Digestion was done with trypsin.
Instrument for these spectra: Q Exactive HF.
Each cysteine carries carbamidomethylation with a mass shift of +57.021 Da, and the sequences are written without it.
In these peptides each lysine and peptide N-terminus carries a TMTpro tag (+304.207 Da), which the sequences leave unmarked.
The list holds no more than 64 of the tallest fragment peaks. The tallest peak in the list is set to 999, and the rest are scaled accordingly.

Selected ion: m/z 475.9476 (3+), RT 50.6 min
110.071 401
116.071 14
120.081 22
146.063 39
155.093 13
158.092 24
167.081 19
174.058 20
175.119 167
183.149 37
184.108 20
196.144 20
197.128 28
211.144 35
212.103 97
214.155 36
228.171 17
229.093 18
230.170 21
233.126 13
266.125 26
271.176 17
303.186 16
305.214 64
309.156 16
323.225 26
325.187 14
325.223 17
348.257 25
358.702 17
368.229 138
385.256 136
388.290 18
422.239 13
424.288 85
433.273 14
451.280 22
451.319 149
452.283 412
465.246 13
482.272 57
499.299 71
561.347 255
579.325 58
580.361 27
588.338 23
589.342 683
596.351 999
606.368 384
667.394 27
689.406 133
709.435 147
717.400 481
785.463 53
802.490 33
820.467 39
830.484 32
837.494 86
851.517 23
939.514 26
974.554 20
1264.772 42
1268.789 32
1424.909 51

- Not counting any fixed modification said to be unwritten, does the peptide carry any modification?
  None to report.

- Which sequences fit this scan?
  1) FHQIPNPLR, secure

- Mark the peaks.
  [(596.35, "y5"), (589.34, "b2"), (717.40, "b3"), (452.28, "b1"), (110.07, "imm H"), (561.35, "a2"), (175.12, "y1"), (709.44, "y6"), (368.23, "y3-NH3"), (385.26, "y3"), (689.41, "a3"), (212.10, "PN internal"), (837.49, "y7"), (424.29, "a1"), (499.30, "y4"), (305.21, "whole tag"), (579.33, "y5-NH3"), (482.27, "y4-NH3"), (820.47, "y7-NH3"), (183.15, "IP-CO internal"), (211.14, "IP internal"), (802.49, "a4"), (830.48, "b4"), (266.13, "HQ internal"), (158.09, "y1-NH3"), (120.08, "imm F"), (184.11, "PN-CO internal"), (974.55, "y8"), (271.18, "y2-NH3"), (309.16, "PNP internal"), (325.19, "IPN internal"), (422.24, "IPNP internal")]

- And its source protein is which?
  Voltage-gated inwardly rectifying potassium channel KCNH2 (Kcnh2, O08962), residues 688 to 696 (shared; other genes: 2).